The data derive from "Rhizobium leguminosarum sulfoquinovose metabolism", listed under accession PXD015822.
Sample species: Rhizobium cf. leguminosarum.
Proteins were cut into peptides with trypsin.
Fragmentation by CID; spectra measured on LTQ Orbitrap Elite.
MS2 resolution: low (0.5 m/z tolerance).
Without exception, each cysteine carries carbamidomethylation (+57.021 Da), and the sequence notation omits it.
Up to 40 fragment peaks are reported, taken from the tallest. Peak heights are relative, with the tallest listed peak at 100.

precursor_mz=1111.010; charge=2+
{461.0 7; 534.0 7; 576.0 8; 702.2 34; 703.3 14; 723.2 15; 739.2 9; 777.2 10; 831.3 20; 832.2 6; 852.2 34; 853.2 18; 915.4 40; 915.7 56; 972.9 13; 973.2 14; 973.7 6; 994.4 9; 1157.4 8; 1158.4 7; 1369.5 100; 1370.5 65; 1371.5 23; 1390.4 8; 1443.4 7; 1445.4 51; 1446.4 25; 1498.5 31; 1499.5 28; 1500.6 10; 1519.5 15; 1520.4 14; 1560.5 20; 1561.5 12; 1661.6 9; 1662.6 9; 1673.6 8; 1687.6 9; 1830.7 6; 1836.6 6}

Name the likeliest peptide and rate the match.
YIDPAYEPDYYEPAPVYR 0.99

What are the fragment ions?
y4	534.0
y6	702.2
y6 isotope	703.3
b6	723.2
y7	831.3
y7 isotope	832.2
b7	852.2
b7 isotope	853.2
y15 2+	915.7
y16 2+	973.2
y8	994.4
y9	1157.4
y11	1369.5
y11 isotope	1370.5
b11	1390.4
y12	1498.5
y12 isotope	1499.5
b12	1519.5
b12 isotope	1520.4
y13	1661.6
y13 isotope	1662.6
b14	1687.6

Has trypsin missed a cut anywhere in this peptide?
No.